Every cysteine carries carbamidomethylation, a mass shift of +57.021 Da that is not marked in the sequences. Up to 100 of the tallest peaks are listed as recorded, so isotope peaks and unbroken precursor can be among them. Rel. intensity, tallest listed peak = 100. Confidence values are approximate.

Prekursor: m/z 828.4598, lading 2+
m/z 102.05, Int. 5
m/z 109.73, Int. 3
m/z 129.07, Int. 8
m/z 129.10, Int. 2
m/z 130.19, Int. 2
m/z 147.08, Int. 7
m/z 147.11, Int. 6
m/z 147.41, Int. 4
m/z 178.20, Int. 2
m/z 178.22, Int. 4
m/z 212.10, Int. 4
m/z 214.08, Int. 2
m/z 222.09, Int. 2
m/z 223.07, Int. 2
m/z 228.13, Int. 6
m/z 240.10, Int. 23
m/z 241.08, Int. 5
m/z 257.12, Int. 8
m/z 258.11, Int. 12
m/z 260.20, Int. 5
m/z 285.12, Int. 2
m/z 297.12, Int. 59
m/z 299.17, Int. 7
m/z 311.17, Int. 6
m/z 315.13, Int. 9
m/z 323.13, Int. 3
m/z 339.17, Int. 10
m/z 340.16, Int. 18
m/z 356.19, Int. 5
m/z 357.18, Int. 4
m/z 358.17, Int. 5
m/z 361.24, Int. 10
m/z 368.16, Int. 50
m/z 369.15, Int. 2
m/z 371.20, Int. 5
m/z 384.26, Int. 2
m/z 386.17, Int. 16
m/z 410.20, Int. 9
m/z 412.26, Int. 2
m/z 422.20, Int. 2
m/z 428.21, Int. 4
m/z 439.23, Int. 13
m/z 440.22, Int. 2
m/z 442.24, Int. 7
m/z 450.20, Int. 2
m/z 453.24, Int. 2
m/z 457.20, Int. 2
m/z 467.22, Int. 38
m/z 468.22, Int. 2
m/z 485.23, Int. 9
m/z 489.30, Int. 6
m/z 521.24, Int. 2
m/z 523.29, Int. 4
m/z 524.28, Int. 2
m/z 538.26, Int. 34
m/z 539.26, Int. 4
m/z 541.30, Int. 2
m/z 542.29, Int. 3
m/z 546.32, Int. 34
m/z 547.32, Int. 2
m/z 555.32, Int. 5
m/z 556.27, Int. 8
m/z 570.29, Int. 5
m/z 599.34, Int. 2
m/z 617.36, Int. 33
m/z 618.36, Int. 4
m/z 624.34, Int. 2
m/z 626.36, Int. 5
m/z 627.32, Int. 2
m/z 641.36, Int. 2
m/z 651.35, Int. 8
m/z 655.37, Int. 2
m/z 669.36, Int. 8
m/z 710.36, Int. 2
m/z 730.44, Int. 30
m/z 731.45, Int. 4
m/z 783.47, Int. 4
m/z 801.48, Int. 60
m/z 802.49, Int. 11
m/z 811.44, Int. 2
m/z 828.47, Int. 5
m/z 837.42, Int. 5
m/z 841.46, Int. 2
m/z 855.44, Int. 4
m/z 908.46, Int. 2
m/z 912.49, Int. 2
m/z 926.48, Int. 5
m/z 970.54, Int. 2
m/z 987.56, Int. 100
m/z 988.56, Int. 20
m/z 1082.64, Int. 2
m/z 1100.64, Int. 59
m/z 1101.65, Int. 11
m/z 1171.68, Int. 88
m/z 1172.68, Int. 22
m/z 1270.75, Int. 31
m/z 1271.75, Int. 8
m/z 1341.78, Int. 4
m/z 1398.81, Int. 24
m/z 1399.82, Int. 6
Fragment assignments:
147.11 → y1 +K
260.20 → y2 +L
361.24 → y3 +T
489.30 → y4 +Q
546.32 → y5 +G
617.36 → y6 +A
730.44 → y7 +L
801.48 → y8 +A
987.56 → y9 +W
1100.64 → y10 +L
1171.68 → y11 +A
1270.75 → y12 +V
1341.78 → y13 +A
1398.81 → y14 +G
258.11 → b2 +EQ
315.13 → b3 +G
386.17 → b4 +A
485.23 → b5 +V
556.27 → b6 +A
855.44 → b8 +LW
926.48 → b9 +A
129.10 → y1-H2O
783.47 → y8-H2O
970.54 → y9-NH3
1082.64 → y10-H2O
240.10 → b2-H2O
241.08 → b2-NH3
297.12 → b3-H2O
368.16 → b4-H2O
467.22 → b5-H2O
538.26 → b6-H2O
651.35 → b7-H2O
837.42 → b8-H2O
908.46 → b9-H2O
102.05 → a1
358.17 → a4
828.47 → precursor²⁺
129.07 → internal GA
228.13 → internal GAV
257.12 → internal QGA
299.17 → internal GAVA
356.19 → internal QGAV
371.20 → internal ALW
442.24 → internal ALWA
369.15 → b4-H2O 13C
539.26 → b6-H2O 13C
547.32 → y5 13C
618.36 → y6 13C
731.45 → y7 13C
802.49 → y8 13C
988.56 → y9 13C
1101.65 → y10 13C
1172.68 → y11 13C
1271.75 → y12 13C
1399.82 → y14 13C
Top candidate: EQGAVALWALAGQTLK (prob. 99%)
Mods: none | Calculated monoisotopic mass: 1654.9043 Da | Precursor error: +0.5 ppm | Intensity explained: 85% | Bonds covered: 14 of 15 | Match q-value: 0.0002 | Observed mass: 1654.905 Da

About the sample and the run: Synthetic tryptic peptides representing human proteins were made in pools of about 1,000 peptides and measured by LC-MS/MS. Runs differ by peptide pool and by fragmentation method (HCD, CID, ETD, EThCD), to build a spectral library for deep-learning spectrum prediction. The sample: run type: standard; material: synthetic tryptic peptide pool. Instrument and fragmentation method: Orbitrap Fusion ETD, HCD. The sample consists of synthetic peptides.